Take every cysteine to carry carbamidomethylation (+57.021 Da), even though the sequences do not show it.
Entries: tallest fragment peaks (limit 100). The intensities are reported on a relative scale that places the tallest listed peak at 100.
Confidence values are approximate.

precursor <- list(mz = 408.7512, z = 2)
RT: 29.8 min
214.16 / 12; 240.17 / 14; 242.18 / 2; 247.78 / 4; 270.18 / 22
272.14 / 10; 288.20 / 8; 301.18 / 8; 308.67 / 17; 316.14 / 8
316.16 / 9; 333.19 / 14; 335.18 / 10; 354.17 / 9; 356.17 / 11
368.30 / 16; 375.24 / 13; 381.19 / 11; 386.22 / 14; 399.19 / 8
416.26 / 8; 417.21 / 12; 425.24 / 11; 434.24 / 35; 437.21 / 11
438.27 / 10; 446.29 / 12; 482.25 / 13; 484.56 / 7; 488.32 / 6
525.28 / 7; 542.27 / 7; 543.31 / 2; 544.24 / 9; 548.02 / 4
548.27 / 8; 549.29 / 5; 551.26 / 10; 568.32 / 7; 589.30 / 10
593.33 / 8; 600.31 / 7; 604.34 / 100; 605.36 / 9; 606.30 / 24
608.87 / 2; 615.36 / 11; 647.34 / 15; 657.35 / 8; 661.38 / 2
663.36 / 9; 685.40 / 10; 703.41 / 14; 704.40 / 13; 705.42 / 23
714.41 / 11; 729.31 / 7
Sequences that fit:
#1 LVGLTGTR	98%
Formula: C35H65N11O11; Intensity explained: 32%; Bond coverage: 5 of 7; From protein: Protein SCO1 homolog, mitochondrial (SCO1, O75880); Species: Homo sapiens; Measured neutral mass: 815.488 Da; Order not fixed by the main ion series: G6-R8
Peak labels:
m/z 604.34: y6
m/z 434.24: y4
m/z 270.18: b3
m/z 703.41: y7
m/z 333.19: y3
m/z 417.21: y4-NH3
m/z 685.40: y7-H2O
m/z 316.16: y3-NH3
m/z 242.18: a3

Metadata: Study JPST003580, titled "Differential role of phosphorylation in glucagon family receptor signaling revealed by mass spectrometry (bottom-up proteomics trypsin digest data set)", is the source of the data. Sample: Homo sapiens. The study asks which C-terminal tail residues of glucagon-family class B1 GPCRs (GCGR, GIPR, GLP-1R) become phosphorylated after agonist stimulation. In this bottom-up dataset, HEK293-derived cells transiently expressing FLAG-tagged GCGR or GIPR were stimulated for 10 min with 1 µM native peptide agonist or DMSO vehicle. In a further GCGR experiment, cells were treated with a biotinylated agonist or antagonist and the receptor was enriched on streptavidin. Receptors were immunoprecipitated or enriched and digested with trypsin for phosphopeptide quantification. Digestion was done with trypsin.